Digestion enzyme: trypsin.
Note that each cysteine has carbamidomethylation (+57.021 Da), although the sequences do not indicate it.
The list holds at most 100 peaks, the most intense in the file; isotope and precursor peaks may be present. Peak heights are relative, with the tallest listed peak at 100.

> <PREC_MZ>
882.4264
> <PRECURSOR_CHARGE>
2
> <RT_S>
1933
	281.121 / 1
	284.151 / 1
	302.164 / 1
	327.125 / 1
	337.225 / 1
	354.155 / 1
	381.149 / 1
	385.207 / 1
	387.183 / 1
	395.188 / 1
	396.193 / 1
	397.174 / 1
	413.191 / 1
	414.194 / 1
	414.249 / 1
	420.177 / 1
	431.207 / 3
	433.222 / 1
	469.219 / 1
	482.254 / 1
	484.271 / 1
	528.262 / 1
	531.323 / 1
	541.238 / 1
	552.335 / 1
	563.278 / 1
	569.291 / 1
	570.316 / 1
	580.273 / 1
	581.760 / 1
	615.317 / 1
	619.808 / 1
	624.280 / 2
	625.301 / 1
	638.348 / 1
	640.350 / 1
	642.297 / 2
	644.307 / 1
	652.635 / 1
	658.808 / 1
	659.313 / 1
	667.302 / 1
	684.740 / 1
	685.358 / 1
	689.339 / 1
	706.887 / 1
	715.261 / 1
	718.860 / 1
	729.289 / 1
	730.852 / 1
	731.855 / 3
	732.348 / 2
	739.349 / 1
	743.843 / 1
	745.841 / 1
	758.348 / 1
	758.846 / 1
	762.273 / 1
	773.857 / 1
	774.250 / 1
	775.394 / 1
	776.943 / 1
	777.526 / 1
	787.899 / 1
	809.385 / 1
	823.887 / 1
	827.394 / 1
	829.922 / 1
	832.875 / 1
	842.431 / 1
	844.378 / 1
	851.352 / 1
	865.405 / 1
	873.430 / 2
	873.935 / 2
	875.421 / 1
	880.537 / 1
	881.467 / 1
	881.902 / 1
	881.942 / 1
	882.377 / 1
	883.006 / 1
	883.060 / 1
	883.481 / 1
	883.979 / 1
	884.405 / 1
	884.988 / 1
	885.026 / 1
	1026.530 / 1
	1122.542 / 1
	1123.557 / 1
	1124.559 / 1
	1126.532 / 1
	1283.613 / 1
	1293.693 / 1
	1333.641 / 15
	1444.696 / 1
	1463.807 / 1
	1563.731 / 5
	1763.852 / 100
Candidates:
#1 SLTEPNPSYHGVSFTK: 0.90
Modifications: none | Formula: C79H118N20O26 | Theoretical neutral mass: 1762.8526 Da | Explained intensity: 74% | Bond coverage: 11 of 15 | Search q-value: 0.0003 | Neutral mass: 1762.838 Da | Cleavage: one end was not made by the enzyme | Residues whose order the peaks leave open: S1-L2, S8-Y9, G11-V12, S13-F14
Peaks accounted for: precursor (1763.85), y(12) (1333.64), y(14) (1563.73), b(4) (431.21), y(13)²⁺ (731.86), precursor-H2O²⁺ iso1 (873.94), precursor-H2O²⁺ (873.43), b(6) (642.30), y(13)-H2O (1444.70), y(6) (638.35), b(15)²⁺ (809.39), y(7) (775.39), b(3) (302.16), y(4) (482.25), y(12)-NH3²⁺ iso1 (659.31), y(12)-NH3²⁺ (658.81), b(14)²⁺ (758.85), b(7) (739.35), y(15)-H2O²⁺ (829.92), y(14)-NH3²⁺ (773.86), b(5) (528.26), y(10) (1122.54)